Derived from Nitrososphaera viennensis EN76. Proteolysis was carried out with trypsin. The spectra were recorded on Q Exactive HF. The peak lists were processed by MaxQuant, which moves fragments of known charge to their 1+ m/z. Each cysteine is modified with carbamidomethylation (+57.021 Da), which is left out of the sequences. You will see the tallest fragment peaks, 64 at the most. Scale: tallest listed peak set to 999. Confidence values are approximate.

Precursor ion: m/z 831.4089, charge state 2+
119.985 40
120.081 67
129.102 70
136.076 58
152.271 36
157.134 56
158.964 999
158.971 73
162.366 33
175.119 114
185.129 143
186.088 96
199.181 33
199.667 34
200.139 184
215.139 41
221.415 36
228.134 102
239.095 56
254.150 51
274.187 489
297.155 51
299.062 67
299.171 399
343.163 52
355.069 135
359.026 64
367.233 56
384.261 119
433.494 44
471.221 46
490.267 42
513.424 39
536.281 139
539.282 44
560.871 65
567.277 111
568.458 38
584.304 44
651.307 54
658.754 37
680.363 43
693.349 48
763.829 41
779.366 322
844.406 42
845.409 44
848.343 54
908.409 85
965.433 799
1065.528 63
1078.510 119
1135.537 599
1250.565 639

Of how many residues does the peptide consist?
Length: 16 residues.

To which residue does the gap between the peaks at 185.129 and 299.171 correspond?
For a gap of 114.042, the match is asparagine (N), with residue mass 114.043.

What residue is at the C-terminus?
Arginine, i.e. R.

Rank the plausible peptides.
1. IANIDGLGEGADFDVR - 0.99

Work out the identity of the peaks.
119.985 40 unknown
120.081 67 imm(F)
129.102 70 unknown
136.076 58 unknown
152.271 36 unknown
157.134 56 a2
158.964 999 unknown
158.971 73 unknown
162.366 33 unknown
175.119 114 y1
185.129 143 b2
186.088 96 int. AN
199.181 33 unknown
199.667 34 unknown
200.139 184 int. NI-CO
215.139 41 unknown
221.415 36 unknown
228.134 102 int. NI
239.095 56 unknown
254.150 51 unknown
274.187 489 y2
297.155 51 unknown
299.062 67 unknown
299.171 399 b3
343.163 52 int. NID
355.069 135 unknown
359.026 64 unknown
367.233 56 unknown
384.261 119 unknown
433.494 44 unknown
471.221 46 unknown
490.267 42 unknown
513.424 39 unknown
536.281 139 y4
539.282 44 unknown
560.871 65 unknown
567.277 111 b6-NH3
568.458 38 unknown
584.304 44 b6
651.307 54 y5
658.754 37 unknown
680.363 43 b7-NH3
693.349 48 unknown
763.829 41 unknown
779.366 322 y7
844.406 42 unknown
845.409 44 unknown
848.343 54 unknown
908.409 85 y8
965.433 799 y9
1065.528 63 unknown
1078.510 119 y10
1135.537 599 y11
1250.565 639 y12

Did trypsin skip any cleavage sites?
No site was missed.

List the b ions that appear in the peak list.
b2, b3 and b6.

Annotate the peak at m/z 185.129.
m/z 185.129 corresponds to b2, i.e. the first 2 residues (IA), charge 1+.